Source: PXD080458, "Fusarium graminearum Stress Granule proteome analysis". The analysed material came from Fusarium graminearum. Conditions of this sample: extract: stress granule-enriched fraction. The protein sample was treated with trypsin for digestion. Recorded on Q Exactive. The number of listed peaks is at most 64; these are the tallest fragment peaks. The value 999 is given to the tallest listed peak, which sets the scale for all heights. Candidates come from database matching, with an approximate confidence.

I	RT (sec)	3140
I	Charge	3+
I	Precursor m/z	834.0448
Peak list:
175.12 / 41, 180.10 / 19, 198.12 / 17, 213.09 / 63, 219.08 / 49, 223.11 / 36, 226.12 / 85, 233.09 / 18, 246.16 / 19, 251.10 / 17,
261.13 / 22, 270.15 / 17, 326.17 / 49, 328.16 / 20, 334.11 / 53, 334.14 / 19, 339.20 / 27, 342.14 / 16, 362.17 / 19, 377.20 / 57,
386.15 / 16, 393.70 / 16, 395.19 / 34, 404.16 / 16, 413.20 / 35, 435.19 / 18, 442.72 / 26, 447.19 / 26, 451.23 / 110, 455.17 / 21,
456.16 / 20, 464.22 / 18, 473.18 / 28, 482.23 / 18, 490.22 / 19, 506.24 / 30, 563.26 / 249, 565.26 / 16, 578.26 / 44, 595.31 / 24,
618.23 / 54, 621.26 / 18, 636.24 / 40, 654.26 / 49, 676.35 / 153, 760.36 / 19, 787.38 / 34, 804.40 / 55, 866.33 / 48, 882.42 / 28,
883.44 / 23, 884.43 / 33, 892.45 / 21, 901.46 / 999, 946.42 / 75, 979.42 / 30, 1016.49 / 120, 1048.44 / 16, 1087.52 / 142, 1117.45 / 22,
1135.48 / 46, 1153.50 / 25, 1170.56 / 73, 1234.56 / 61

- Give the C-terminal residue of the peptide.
  Arginine [R].

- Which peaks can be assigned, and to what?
  y1+ 175.12
y2+ 246.16
y3+ 377.20
y4+ 506.24
y5+ 563.26
y6+ 676.35
y7+ 804.40
y8+ 901.46
y8++ 451.23
y9+ 1016.49
y10+ 1087.52
y11+ 1234.56
b2+ 251.10
b7+ 654.26
b10+ 979.42
y7-NH3+ 787.38
y7-H2O++ 393.70
y8-H2O+ 883.44
y8-NH3+ 884.43
y8-NH3++ 442.72
y11-CH4SO+ 1170.56
b2-H2O+ 233.09
b3-H2O+ 334.14
b7-H2O+ 636.24
b11-H2O+ 1048.44
b12-H2O+ 1135.48
a2+ 223.11
int. PQ-CO 198.12
int. PD 213.09
int. M(ox)A 219.08
int. PQ 226.12
int. LM(ox) 261.13
int. PDL 326.17
int. M(ox)AD 334.11
int. PQI 339.20
int. PDLS 413.20
int. SSLM(ox) 435.19
int. LM(ox)AD 447.19

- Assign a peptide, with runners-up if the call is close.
  1. YSTGGGMPDLSSLM(ox)ADPQIGEMAR, confident

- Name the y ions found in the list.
  y1, y2, y3, y4, y5, y6, y7, y8, y9, y10 and y11.

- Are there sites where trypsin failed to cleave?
  The peptide contains none.